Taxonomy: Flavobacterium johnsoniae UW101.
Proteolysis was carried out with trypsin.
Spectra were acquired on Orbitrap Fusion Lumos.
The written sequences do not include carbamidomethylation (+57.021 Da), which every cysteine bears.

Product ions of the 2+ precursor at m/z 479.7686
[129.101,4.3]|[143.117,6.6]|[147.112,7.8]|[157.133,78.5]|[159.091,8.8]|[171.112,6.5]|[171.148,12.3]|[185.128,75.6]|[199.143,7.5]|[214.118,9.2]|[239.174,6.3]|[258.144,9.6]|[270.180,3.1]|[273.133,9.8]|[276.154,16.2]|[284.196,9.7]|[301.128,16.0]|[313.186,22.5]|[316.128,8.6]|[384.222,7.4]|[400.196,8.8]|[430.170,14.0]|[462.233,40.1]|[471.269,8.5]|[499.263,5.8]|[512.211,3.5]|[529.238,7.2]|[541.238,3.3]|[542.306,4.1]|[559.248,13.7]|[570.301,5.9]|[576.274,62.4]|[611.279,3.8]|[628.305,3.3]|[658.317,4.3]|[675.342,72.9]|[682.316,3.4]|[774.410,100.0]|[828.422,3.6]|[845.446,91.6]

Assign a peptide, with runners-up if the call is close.
IAVVNWEK
Confidence: firm, 99%
Close rivals: none found

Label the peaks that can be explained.
y_1 +K = 147.11, y_2 +E = 276.15, y_3 +W = 462.23, y_4 +N = 576.27, y_5 +V = 675.34, y_6 +V = 774.41, y_7 +A = 845.45, b_2 +IA = 185.13, b_3 +V = 284.20, y_1-H2O = 129.10, y_2-H2O = 258.14, y_4-NH3 = 559.25, y_5-NH3 = 658.32, y_7-NH3 = 828.42, a_2 = 157.13, AV-CO internal = 143.12, AV internal = 171.11, VV-CO internal = 171.15, VV internal = 199.14, VN internal = 214.12, AVV internal = 270.18, NW-CO internal = 273.13, NW internal = 301.13, VVN internal = 313.19, WE internal = 316.13, AVVN internal = 384.22, VNW internal = 400.20, NWE internal = 430.17, VVNW internal = 499.26, VNWE internal = 529.24, imm W = 159.09